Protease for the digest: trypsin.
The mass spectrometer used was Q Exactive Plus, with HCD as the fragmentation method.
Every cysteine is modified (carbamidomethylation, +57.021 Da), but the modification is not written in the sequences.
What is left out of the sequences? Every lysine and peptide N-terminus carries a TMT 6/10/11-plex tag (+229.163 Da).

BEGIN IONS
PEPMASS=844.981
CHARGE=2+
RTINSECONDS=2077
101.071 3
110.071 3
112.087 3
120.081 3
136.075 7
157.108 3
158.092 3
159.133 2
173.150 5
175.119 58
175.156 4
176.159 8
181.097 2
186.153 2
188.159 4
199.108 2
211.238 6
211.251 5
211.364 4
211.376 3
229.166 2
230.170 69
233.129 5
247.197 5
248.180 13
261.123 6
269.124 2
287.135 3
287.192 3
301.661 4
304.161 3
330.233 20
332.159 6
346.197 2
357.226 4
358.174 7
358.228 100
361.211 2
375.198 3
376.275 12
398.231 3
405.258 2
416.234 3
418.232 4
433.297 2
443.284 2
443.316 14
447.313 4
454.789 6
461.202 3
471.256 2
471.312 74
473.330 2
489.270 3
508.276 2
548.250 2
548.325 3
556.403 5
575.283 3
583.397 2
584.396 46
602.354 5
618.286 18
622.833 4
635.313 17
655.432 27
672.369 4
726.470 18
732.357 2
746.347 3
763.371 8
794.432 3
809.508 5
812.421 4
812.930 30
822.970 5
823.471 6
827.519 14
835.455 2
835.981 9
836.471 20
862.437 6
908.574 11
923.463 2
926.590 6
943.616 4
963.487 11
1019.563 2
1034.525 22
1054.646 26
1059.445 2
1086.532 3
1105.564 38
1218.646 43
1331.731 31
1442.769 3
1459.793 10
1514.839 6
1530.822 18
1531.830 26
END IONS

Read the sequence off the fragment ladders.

The neutral mass of the precursor (m/z 844.981, 2+) is 1687.947 Da.

y-ion series, C-terminus onward, starting at 19.018 (water plus a proton):
y1 175.119: +156.101 = R
y2 304.161: +129.042 = E
y3 375.198: +71.037 = A
y5 635.313: +260.115 = possibly L/I + M(+15.99), or P + Y
y6 763.371: +128.058 = Q
y7 862.437: +99.066 = V
y8 963.487: +101.050 = T
y9 1034.525: +71.038 = A
y10 1105.564: +71.039 = A
y11 1218.646: +113.082 = L/I
y12 1331.731: +113.085 = L/I
Taking the last y ion from MH+ leaves 357.22 = Q with the terminal +229.16

Take a proton (1.007) as the start and read the b series from the N-terminus:
b1 358.228: +357.221 = Q with the terminal +229.16
b2 471.312: +113.084 = L/I
b3 584.396: +113.084 = L/I
b4 655.432: +71.036 = A
b5 726.470: +71.038 = A
b6 827.519: +101.049 = T
b7 926.590: +99.071 = V
b8 1054.646: +128.056 = Q
b ion 1514.839: +460.193 = residues left unassigned
Interval from the last b ion to the full peptide (MH+ less H2O): 156.11 = R

Putting the steps together: QLLAATVQ(260.115 Da)AER. This is not a full sequence. Any L could be I.

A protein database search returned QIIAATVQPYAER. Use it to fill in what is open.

Gap 260.115 -> PY (260.116)
Its calculated mass is 1687.946 Da, and the precursor gives 1687.947.

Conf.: 99%
Peak labels: Imm-Q 101.071; Imm-R-NH3 112.087; Imm-Y 136.075; y1-H2O 157.108; y1-NH3 158.092; y1 175.119; intact tag 230.170; int PY-CO 233.129; int PY 261.123; y2-NH3 287.135; y2 304.161; a1 330.233; int PYA 332.159; y3-NH3 358.174; b1 358.228; y3 375.198; a2 443.316; int PYAE 461.202; b2 471.312; a3 556.403; b3 584.396; y5-NH3 618.286; y5 635.313; b4 655.432; b5 726.470; y6-NH3 746.347; y6 763.371; b6-H2O 809.508; b6 827.519; prec-H2O(2+) 835.981; prec-NH3(2+) 836.471; y7 862.437; b7-H2O 908.574; b7 926.590; y8 963.487; y9 1034.525; b8 1054.646; y10 1105.564; y11 1218.646; y12 1331.731; b12 1514.839
Probable second peptide in the scan: GMAIYEGETMK [z=2] - y1 376.275; b2 418.232; b3 489.270; b4 602.354; y5 794.432; y6 923.463; y7 1086.532